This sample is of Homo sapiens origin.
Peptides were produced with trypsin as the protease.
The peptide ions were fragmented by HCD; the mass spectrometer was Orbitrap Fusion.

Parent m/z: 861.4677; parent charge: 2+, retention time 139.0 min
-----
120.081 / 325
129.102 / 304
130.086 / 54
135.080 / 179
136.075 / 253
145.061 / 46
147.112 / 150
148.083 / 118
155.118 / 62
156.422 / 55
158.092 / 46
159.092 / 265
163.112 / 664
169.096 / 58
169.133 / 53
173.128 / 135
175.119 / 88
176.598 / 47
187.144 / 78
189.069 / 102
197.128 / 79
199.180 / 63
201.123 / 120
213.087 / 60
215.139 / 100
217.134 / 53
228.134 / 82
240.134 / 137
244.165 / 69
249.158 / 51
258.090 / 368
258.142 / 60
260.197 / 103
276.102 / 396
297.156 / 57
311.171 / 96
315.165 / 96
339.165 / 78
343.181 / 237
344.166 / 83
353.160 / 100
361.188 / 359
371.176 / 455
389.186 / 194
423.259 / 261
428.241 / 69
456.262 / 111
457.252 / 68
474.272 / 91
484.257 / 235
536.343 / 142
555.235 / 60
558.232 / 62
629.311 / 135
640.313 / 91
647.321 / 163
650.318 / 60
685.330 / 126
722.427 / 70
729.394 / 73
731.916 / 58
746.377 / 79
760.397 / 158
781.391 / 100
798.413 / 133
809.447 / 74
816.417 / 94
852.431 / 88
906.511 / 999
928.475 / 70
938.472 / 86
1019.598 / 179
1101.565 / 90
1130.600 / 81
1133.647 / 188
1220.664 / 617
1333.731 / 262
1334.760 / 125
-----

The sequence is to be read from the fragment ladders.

The precursor at m/z 861.4677, charge 2+, has a neutral mass of 1720.921 Da.

y series read C-terminus first; origin at water plus a proton (19.018):
y1 147.112: +128.094 = K
y2 260.197: +113.085 = L/I
y3 423.259: +163.062 = Y
y4 536.343: +113.084 = L/I
y5 722.427: +186.084 = W
y6 809.447: +87.020 = S
y7 906.511: +97.064 = P
y8 1019.598: +113.087 = L/I
y9 1133.647: +114.049 = N
y10 1220.664: +87.017 = S
y11 1333.731: +113.067 = L/I
From the last y ion to the intact peptide (MH+): 388.20 = an unresolved gap

b ladder, starting at 1.007 for a proton, read from the N-terminus:
b2 189.069: +188.062 = a mass that would fit G + M, or S + T
b3 276.102: +87.033 = S
b4 389.186: +113.084 = L/I
b(n) 816.417: +427.231 = an unresolved gap

These singly charged ions give only part of the sequence: [gap 188.062]SLLSNLPSWLYLK. I and L are not distinguished.

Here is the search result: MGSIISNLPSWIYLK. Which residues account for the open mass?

188.062: MG, 188.062 by calculation
Peptide mass: 1720.922 Da (calculated).

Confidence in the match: confident
Peak identities: 147.112 (y(1)+) | 260.197 (y(2)+) | 423.259 (y(3)+) | 536.343 (y(4)+) | 722.427 (y(5)+) | 809.447 (y(6)+) | 906.511 (y(7)+) | 1019.598 (y(8)+) | 1133.647 (y(9)+) | 1220.664 (y(10)+) | 1333.731 (y(11)+) | 189.069 (b(2)+) | 276.102 (b(3)+) | 389.186 (b(4)+) | 816.417 (b(8)+) | 129.102 (y(1)-H2O+) | 130.086 (y(1)-NH3+) | 258.090 (b(3)-H2O+) | 371.176 (b(4)-H2O+) | 484.257 (b(5)-H2O+) | 685.330 (b(7)-H2O+) | 798.413 (b(8)-H2O+) | 361.188 (a(4)+) | 145.061 (internal GS) | 173.128 (internal SI-CO) | 201.123 (internal SI) | 228.134 (internal NL) | 297.156 (internal ISN-H2O) | 315.165 (internal ISN) | 647.321 (internal PSWIY) | 136.075 (Y immonium) | 159.092 (W immonium)